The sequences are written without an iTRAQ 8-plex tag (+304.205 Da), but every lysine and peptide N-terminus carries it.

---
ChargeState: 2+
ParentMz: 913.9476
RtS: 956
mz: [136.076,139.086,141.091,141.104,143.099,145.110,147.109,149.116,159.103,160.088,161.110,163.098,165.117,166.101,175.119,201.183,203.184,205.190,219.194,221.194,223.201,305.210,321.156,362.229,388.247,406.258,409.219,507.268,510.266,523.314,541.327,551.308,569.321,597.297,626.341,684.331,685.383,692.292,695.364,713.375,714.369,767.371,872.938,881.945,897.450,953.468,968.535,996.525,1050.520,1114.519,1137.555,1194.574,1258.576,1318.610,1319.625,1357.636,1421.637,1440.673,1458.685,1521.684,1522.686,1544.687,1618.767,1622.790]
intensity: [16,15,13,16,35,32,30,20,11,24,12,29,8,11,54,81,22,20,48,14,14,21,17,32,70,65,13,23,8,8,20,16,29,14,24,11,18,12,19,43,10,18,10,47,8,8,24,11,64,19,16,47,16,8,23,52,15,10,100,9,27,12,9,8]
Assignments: 175.12: y1, 409.22: y3, 510.27: y4, 597.30: y5, 684.33: y6, 1114.52: y10, 1258.58: y12, 1421.64: y13, 406.26: b1, 569.32: b2, 626.34: b3, 713.38: b4, 897.45: b6, 996.53: b7, 321.16: y2-17, 767.37: y7-64, 953.47: y9-64, 1050.52: y10-64, 1137.56: y11-64, 1194.57: y12-64, 1357.64: y13-64, 551.31: b2-18, 695.36: b4-18, 541.33: a2, 685.38: a4, 968.54: a7, 881.95: p-64^2, 136.08: imm. Y, 305.21: intact tag
Proposed peptide: TYGSPSVM[+15.9949]SSTAYR (confidence 99%)
Molecular formula: C71[13C]7H123N20[15N]O27S
Matched intensity: 47%
Bond coverage: 11 of 13
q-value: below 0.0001
Protein: Neuronal intermediate filament family member 1 (A0A3Q1FXX1)
Position in protein: 47-60
Precursor neutral mass: 1825.881 Da
Order taken from the database: P5-S6, A12-Y13

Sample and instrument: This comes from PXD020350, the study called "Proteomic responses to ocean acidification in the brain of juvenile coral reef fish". The sample is from Acanthochromis polyacanthus. Recorded for this sample: material: whole brain; time: juvenile, 5 weeks old; extract: protein, tryptic peptides, SCX fractionated; mixed channels: control and elevated CO2 (short-term, long-term, inter-generational) for sensitive and tolerant parental phenotypes. Protease: trypsin. The data come from Q Exactive HF.